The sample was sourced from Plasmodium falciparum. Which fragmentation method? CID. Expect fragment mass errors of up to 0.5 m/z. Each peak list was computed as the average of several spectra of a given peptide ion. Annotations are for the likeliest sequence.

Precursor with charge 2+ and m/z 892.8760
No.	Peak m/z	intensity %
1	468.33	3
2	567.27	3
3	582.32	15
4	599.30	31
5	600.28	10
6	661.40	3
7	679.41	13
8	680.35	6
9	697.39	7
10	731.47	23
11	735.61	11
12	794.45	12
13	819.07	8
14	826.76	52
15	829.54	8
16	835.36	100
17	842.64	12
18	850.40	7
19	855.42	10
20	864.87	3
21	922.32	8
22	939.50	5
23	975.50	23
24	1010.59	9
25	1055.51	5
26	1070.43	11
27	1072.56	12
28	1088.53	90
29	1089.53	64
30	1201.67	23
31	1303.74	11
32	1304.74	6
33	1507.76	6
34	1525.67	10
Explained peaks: 731.47 y6+, 1088.53 y9+, 1201.67 y10+, 697.39 b6+, 567.27 b5-NH3+, 599.30 b6-H3PO4+, 679.41 b6-H2O+, 794.45 b7-NH3+, 1070.43 b10-H3PO4+, 1507.76 b13-NH3+, 600.28 b6-H3PO4+ 13C, 1089.53 y9+ 13C
Likeliest peptide: SNS[Phospho]NTINDQNENINK (45%) / S[Phospho]NSNTINDQNENINK (40%)